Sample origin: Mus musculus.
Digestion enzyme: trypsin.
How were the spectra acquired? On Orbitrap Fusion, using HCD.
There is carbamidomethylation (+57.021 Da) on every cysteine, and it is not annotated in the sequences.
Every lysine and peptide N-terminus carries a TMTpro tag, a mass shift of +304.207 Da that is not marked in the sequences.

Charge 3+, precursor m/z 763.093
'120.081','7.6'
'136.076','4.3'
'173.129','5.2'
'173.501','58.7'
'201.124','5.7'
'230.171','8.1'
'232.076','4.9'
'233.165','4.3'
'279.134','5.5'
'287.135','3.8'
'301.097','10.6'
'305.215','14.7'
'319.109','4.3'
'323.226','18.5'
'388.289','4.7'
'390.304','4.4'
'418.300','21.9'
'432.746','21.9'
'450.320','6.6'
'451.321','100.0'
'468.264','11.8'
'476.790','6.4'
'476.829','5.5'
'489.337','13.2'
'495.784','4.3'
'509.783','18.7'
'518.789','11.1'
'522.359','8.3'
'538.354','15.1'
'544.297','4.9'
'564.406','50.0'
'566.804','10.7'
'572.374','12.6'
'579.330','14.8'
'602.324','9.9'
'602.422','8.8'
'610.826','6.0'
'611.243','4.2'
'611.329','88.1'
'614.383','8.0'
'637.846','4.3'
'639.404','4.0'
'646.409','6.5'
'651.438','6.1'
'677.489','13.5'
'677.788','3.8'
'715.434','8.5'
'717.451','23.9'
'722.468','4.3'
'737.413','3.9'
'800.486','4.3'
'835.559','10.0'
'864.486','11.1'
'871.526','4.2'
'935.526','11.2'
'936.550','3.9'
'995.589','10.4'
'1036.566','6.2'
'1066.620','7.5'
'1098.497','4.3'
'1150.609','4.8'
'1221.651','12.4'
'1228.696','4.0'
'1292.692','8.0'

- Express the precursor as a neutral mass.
  2286.257 Da, found by subtracting 1.00728 from the m/z and multiplying the difference by 3.

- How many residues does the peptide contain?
  Residues: 16.

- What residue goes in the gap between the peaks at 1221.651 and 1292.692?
  A gap of 71.041 fits alanine (A), residue mass 71.037.

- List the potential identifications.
  LALDM(ox)ATNAACASLLK, probability 99%

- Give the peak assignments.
  287.14 (int(ATN)), 301.10 (int(CAS-H2O)), 305.22 (cleaved tag), 319.11 (int(CAS)), 390.30 (a(1)), 418.30 (b(1)), 451.32 (y(1)), 489.34 (b(2)), 564.41 (y(2)), 602.42 (b(3)), 677.49 (y(3)), 717.45 (b(4)), 800.49 (b(5)-CH4SO), 835.56 (y(5)), 864.49 (b(5)), 871.53 (b(6)-CH4SO), 935.53 (b(6)), 995.59 (y(6)), 1036.57 (b(7)), 1066.62 (y(7)), 1150.61 (b(8)), 1221.65 (b(9)), 1228.70 (b(10)-CH4SO), 1292.69 (b(10))

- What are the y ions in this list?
  y1, y2, y3, y5, y6 and y7.

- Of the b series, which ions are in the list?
  b1, b2, b3, b4, b5, b6, b7, b8, b9 and b10.

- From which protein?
  Osteoclast-stimulating factor 1 (Ostf1, Q62422), residues 175 to 190.